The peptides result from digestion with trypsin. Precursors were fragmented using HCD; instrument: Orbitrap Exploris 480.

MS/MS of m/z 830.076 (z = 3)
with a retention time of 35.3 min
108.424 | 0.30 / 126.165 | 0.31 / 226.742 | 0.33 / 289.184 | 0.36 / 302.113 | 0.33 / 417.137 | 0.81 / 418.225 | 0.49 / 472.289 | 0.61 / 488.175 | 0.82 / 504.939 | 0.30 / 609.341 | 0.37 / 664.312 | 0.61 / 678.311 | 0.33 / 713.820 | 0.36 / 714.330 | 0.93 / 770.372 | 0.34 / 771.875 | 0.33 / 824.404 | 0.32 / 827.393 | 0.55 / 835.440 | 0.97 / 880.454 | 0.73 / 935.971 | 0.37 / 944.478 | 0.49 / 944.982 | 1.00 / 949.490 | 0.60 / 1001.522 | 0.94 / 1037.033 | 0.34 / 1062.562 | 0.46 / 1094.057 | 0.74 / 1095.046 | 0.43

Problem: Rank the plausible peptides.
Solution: DWDAIQAFRDHALNPEHPVTR (prob. 0.99)

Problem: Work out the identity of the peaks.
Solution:
b2+: 302.113
b3+: 417.137
y7++: 418.225
y4+: 472.289
b4+: 488.175
y5+: 609.341
b11++: 678.311
b12++: 713.820
b13++: 770.372
parent-NH3+++: 824.404
b14++: 827.393
y7+: 835.440
y15++: 880.454
y16-NH3++: 935.971
y16++: 944.478
y16++ isotope: 944.982
y8+: 949.490
y9+: 1062.562
y19++: 1094.057

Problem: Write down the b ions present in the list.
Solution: b2, b3, b4, b11, b12, b13 and b14.

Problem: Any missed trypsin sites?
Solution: Total missed: 1 (after R9).